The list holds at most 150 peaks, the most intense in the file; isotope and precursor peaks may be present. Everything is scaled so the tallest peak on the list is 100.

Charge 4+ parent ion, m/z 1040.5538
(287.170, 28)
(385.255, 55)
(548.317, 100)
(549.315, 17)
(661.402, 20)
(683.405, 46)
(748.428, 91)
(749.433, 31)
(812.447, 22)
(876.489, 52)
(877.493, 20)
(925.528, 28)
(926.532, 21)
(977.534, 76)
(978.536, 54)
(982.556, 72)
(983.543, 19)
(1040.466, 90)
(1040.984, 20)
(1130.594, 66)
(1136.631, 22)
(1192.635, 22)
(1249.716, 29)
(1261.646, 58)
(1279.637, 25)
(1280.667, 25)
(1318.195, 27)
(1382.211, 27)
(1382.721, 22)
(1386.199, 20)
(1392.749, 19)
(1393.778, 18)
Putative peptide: TGKPLSVELGPGIM(+15.99)GAIFDGIQ(+0.98)RPLSDISSQTQSIYIPR
Probability: 75%
Other possibilities: TGKPLSVELGP(+15.99)GIMGAIFDGIQ(+0.98)RPLSDISSQTQSIYIPR - 10%
Localization is not certain.
Protein: V-type proton ATPase catalytic subunit A (Atp6v1a, P50516); Protein positions: 82-120; Precursor neutral mass: 4158.186 Da
Peak labels (first sequence): b3 287.170 | y3 385.255 | y4 548.317 | y5 661.402 | b7 683.405 | y6 748.428 | y6 M+1 749.433 | b8 812.447 | y7 876.489 | y7 M+1 877.493 | b9 925.528 | b9 M+1 926.532 | y8 977.534 | y8 M+1 978.536 | b10 982.556 | y20^2 1130.594 | b12 1136.631 | y10 1192.635 | b13 1249.716 | y22^2 1261.646 | y23^2 1318.195 | y25^2 1382.211 | y25^2 M+1 1382.721 | y12 1392.749

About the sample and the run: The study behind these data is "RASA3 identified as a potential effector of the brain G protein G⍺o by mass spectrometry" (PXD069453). The sample was prepared from Mus musculus. Sample details: material: whole brain lysate immunoprecipitate; treatment: anti-Gαo IP, GDP; dose: 100 µM nucleotide; extract: gel plug in-gel tryptic digest. Enzymatic digestion was performed using trypsin. These spectra were measured on Q Exactive Plus.